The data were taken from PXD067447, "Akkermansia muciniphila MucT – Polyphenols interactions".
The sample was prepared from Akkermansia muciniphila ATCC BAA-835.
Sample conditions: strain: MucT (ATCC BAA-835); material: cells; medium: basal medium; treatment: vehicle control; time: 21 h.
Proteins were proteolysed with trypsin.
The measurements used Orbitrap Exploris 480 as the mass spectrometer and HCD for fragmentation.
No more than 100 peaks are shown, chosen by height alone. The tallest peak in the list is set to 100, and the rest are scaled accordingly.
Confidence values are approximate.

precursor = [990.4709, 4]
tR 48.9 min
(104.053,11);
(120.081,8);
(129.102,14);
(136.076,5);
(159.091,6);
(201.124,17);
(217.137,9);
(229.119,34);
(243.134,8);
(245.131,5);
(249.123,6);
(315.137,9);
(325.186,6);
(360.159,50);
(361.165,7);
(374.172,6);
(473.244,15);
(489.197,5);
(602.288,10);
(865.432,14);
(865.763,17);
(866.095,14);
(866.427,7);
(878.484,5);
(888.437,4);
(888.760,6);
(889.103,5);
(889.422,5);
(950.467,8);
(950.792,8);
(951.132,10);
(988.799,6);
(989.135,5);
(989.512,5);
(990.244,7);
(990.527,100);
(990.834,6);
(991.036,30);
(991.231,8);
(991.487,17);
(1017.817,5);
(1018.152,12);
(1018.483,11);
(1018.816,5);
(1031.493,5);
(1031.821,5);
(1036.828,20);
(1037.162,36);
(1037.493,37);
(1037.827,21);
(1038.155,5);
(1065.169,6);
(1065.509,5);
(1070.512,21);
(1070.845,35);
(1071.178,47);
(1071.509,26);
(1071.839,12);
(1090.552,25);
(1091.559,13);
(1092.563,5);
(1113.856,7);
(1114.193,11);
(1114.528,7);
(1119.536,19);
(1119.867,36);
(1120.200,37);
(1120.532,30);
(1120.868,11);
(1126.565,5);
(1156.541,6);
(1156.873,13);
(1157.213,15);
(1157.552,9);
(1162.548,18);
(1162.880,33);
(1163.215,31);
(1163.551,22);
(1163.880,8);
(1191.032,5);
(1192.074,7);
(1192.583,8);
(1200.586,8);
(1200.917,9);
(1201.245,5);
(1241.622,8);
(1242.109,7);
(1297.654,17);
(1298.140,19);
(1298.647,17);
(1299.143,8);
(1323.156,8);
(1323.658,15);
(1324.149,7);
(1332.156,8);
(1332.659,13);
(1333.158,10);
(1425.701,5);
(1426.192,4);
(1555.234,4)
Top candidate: not identified
Observed mass: 3957.854 Da